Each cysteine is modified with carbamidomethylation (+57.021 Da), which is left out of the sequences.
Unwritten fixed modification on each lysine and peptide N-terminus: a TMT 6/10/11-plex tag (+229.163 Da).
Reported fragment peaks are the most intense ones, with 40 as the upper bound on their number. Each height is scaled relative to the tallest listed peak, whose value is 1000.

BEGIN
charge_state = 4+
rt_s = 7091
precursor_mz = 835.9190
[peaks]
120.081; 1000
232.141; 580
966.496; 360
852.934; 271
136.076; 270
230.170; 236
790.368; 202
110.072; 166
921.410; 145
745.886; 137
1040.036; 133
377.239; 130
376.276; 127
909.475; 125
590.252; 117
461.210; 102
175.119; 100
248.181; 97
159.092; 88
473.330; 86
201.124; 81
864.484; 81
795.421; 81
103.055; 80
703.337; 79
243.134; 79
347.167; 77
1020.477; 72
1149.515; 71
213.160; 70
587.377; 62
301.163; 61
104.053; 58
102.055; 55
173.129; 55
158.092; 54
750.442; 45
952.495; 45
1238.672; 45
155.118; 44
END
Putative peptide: FPLYNLGFGHDVDLNFLEVMSLENN(deam)GR
P(correct): 99%
Mass error: +1.0 ppm
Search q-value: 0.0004
Protein match: Inter-alpha-trypsin inhibitor heavy chain H1 (ITIH1, Q0VCM5)
Measured neutral mass: 3339.647 Da
Interpreted peaks:
175.119  y1
232.141  y2
347.167  y3
461.210  y4
590.252  y5
703.337  y6
790.368  y7
921.410  y8
1020.477  y9
1149.515  y10
377.239  b1
587.377  b3
750.442  b4
864.484  b5
1238.672  b9
745.886  b11(2+)
795.421  b12(2+)
852.934  b13(2+)
909.475  b14(2+)
966.496  b15(2+)
1040.036  b16(2+)
158.092  y1-NH3
173.129  SL-CO internal
201.124  SL internal
243.134  LE internal
102.055  imm. E
104.053  imm. M
110.072  imm. H
120.081  imm. F
136.076  imm. Y
230.170  whole tag

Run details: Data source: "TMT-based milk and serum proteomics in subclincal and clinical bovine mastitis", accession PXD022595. Source organism: Bos taurus. Conditions of this sample: material: serum. Digestion protease: trypsin. Mass spectrometer: Q Exactive.